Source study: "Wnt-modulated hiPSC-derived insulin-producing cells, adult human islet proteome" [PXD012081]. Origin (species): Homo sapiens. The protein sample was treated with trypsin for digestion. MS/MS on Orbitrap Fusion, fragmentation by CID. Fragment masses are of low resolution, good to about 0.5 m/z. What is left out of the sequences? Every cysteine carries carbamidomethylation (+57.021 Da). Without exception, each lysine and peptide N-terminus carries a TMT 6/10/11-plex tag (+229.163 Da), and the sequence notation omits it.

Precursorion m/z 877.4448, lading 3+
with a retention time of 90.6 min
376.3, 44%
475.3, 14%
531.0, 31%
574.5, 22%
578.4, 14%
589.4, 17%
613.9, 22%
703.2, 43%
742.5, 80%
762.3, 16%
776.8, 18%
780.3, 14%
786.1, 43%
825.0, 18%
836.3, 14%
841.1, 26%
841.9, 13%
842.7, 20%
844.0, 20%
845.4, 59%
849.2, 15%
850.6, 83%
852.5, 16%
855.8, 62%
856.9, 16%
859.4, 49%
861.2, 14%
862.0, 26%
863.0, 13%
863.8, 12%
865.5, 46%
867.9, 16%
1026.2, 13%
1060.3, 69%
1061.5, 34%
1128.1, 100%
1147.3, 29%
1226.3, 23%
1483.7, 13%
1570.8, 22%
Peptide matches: {"QSSM[Oxidation]TVM[Oxidation]EAQESPLFNNVK": "high, 99%"}
Molecular formula: C106[13C]8H186N26[15N]2O38S2 | Calculated monoisotopic mass: 2629.3133 Da | Precursor mass error: -0.3 ppm | Explained intensity: 64% | Protein: Vacuolar protein-sorting-associated protein 25 (VPS25, Q9BRG1) | Species: Homo sapiens | Measured neutral mass: 2629.313 Da
Annotation: b18^2 1128.1, y5 850.6, b11^2 742.5, y7 1060.3, y1 376.3, y4 703.2, b12^2 786.1, y7 M+1 1061.5, y7^2 531.0, y8 1147.3, b9 1226.3, b9^2 613.9, b12 1570.8, y8^2 574.5, b12-H2O^2 776.8, y3 589.4, y13-NH3^2 or y13-H2O^2 867.9, b5-H2O 762.3, b8^2 578.4, b5 780.3, y2 475.3, b11 1483.7, b7 1026.2